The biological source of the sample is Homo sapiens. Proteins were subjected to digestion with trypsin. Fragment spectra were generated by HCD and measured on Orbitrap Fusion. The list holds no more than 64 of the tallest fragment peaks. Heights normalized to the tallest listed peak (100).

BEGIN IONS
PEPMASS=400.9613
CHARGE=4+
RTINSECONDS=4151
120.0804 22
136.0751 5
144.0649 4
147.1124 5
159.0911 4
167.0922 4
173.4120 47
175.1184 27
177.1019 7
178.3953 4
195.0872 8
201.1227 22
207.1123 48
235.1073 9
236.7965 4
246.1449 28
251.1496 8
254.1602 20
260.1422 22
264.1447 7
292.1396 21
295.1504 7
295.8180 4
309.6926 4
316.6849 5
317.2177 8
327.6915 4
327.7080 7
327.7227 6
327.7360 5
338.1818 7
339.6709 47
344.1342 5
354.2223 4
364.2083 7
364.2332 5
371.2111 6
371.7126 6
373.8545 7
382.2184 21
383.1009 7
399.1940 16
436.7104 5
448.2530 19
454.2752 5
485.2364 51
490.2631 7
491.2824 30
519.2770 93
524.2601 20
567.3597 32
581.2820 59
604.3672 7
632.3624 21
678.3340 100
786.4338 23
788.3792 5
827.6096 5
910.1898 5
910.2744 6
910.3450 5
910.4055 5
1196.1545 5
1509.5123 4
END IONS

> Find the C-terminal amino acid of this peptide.
Arginine [R].

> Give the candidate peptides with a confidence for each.
RPQHLPGHPGWYR (secure, 99%)

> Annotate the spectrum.
Imm-Y = 136.0751; Imm-W = 159.0911; internal-GH-CO = 167.0922; y1 = 175.1184; internal-GH = 195.0872; internal-HL = 251.1496; b2 = 254.1602; b4 2+ = 260.1422; internal-PGH = 292.1396; b5 2+ = 316.6849; y2 = 338.1818; y5 2+ = 339.6709; a3 = 354.2223; b3-H2O = 364.2083; b3 = 382.2184; y7 2+ = 436.7104; y8 2+ = 485.2364; a4 = 491.2824; b4 = 519.2770; y3 = 524.2601; y4 = 581.2820; a5 = 604.3672; b5 = 632.3624; y5 = 678.3340; b7 = 786.4338

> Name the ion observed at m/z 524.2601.
The peak at m/z 524.2601 comes from y3, that is, the last 3 residues (WYR), charge 1+.

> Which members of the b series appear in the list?
b2, b3, b4, b5 and b7.